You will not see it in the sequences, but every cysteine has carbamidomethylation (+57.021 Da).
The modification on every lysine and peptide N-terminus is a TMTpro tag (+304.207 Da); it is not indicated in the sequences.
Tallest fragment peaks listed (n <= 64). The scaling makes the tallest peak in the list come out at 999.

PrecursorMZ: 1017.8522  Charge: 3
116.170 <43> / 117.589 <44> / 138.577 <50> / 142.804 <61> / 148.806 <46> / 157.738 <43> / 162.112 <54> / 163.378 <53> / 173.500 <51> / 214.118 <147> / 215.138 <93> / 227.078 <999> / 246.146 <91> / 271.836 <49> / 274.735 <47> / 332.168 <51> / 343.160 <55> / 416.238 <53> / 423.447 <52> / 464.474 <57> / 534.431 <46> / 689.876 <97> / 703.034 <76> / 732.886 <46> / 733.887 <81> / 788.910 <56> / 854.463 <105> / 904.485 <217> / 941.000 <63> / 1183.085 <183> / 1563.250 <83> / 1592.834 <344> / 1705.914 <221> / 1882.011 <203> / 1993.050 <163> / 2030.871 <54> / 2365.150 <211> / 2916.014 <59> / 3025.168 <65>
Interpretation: NHKEEMSQLTGQNSGDVNVEIN
Confidence in the match: 60%
Neutral mass: 3050.535 Da
Marked peaks: y2 (246.146) | b7^2 (732.886) | b8 (1592.834) | b9 (1705.914) | b16 (2365.150) | b16^2 (1183.085) | internal NVE (343.160)

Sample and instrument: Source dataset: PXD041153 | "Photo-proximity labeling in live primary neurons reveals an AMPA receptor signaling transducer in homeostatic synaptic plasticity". Species sampled: Rattus norvegicus. Photo-proximity labeling with antibody-conjugated flavin photocatalysts was used in live primary rat neurons to biotinylate and recover proteins near the GluA1 subunit of AMPA receptors. Enriched proteins were quantified by TMT multiplexed proteomics to find interactors, leading to a calcium sensor involved in homeostatic plasticity. Recorded for this sample: material: primary neurons. The digest was prepared with trypsin. Instrument: Orbitrap Exploris 480. Fragment peaks have been charge-reduced to 1+ wherever their charge could be determined.